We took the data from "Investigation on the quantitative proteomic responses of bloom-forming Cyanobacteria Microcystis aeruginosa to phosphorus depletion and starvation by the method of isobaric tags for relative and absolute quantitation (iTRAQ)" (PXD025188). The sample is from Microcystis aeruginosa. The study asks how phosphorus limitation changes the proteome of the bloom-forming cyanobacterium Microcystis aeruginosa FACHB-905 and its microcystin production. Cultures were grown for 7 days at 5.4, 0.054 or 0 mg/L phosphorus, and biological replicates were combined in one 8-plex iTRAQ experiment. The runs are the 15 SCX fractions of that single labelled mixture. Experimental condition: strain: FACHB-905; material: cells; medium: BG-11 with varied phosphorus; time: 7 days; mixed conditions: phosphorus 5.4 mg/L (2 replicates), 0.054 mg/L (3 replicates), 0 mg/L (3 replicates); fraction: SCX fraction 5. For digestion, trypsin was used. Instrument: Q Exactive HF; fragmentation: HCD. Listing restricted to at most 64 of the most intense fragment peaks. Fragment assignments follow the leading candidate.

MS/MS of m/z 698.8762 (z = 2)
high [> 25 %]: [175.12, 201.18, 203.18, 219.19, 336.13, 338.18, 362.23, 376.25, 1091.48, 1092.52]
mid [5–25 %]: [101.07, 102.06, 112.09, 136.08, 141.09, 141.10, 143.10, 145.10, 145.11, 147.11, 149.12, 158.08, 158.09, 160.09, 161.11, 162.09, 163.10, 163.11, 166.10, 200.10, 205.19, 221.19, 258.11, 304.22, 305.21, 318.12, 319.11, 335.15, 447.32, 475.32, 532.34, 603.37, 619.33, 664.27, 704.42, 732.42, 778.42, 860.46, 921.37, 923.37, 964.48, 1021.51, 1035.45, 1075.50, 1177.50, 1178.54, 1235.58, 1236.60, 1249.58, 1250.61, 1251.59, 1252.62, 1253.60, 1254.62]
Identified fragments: 101.07 imm(Q) | 102.06 imm(E) | 112.09 imm(R-NH3) | 136.08 imm(Y) | 158.09 y1-NH3 | 175.12 y1 | 376.25 b1 | 619.33 b4 | 704.42 a5 | 732.42 b5 | 778.42 y6 | 860.46 b6 | 964.48 y8 | 1021.51 y9
Possible peptides:
1) (itraq8)-AGGEIQYQAR (99%)
PTMs: an iTRAQ 8-plex tag on the N-terminus
Theoretical neutral mass: 1395.7413 Da
Precursor mass error: -2.5 ppm
Cleavages seen: 6 of 9
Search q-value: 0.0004
Protein: prolycopene isomerase (crtH, B0JT14)
Organism: Microcystis aeruginosa
Precursor neutral mass: 1395.738 Da
Residues whose order the peaks leave open: G3-E4, Y7-A9